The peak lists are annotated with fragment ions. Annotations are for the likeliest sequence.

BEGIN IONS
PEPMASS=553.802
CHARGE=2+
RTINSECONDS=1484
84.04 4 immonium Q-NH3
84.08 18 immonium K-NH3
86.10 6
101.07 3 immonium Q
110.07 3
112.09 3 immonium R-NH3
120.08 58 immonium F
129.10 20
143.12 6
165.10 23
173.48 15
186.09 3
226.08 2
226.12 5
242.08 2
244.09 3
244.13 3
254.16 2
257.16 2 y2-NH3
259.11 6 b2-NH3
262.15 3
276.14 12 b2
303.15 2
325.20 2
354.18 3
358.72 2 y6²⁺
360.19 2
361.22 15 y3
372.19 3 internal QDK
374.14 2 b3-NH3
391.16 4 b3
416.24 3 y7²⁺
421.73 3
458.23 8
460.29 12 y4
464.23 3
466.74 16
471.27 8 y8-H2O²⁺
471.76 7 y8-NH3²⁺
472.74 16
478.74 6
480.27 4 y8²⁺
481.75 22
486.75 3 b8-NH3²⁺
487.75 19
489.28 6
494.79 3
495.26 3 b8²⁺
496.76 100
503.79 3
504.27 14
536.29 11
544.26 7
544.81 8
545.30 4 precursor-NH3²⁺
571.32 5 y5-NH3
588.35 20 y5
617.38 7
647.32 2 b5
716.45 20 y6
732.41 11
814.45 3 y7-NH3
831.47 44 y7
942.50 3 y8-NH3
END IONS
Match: FQDKQVSRV
Conf.: near certain, 99%
Lower-ranked matches: none found
Explained intensity: 42%
Bond coverage: 7 of 8
Protein match: TRAF-interacting protein with FHA domain-containing protein A (TIFA, Q96CG3)
Position in protein: 60-68

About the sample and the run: Species sampled: Homo sapiens. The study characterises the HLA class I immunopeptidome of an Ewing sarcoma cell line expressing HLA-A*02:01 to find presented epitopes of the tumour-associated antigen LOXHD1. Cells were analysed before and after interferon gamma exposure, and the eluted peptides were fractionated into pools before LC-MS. The sample: run type: fraction series; strain: SK-N-MC expressing HLA-A*02:01; material: cells; health: Ewing sarcoma; treatment: interferon gamma; dose: 100 IU/mL; time: 24 h; extract: HLA class I peptides (bb7.2 immunoprecipitation); fraction: 1. Protease treatment was omitted before the peptides were measured. Acquisition: HCD on Orbitrap Fusion.